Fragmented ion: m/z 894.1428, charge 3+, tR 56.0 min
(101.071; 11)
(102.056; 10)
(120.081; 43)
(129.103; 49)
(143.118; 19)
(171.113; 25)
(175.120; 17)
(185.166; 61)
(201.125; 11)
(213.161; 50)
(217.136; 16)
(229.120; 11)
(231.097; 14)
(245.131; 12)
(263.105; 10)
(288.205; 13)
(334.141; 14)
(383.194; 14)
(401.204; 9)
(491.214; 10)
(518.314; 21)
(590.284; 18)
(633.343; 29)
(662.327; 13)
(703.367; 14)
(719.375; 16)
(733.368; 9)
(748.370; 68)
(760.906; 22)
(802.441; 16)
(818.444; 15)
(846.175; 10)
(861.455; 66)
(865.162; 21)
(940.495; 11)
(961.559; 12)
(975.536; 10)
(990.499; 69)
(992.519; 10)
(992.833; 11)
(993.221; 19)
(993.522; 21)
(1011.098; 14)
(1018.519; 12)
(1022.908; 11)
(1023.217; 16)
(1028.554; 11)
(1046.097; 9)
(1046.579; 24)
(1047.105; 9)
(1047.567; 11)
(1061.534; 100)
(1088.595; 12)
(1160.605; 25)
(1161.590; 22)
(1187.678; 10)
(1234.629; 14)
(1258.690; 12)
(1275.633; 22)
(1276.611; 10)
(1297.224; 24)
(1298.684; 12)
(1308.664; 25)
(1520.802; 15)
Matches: {"IVFDDLVKGTVAFDVAELDDMVLR": "high"}
PTMs: none | Molecular formula: C121H194N28O38S | Share of listed intensity explained: 61% | Cleavages seen: 16 of 23 | From protein: Glutamate--tRNA ligase (gltX, Q728Q1) | Residues: 149-172
Fragment assignments: imm E (102.056), imm F (120.081), int(VA-CO) (143.118), int(VA) (171.113), y1 (175.120), a2 (185.166), int(TV) (201.125), b2 (213.161), int(DL) (229.120), int(FD) (263.105), y2 (288.205), int(AFD) (334.141), int(FDDL) (491.214), y4 (518.314), b5 (590.284), y5 (633.343), b6 (703.367), y6 (748.370), b14(2+) (760.906), b7 (802.441), y7 (861.455), y8 (990.499), y9 (1061.534), b10 (1088.595), y10 (1160.605), b11 (1187.678), y22(2+) (1234.629), y11 (1275.633), b14 (1520.802)

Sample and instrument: Species listed for the study: Nitratidesulfovibrio vulgaris str. Hildenborough and Methanococcus maripaludis S2. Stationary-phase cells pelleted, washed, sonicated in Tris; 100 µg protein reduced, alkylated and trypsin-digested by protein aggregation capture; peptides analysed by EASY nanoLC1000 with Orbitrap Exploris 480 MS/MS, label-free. The sample: material: whole cells; medium: CCMA medium, anaerobic, 37 °C; time: stationary phase. Proteins were subjected to digestion with trypsin. Spectra were acquired by HCD fragmentation; the instrument was Orbitrap Exploris 480.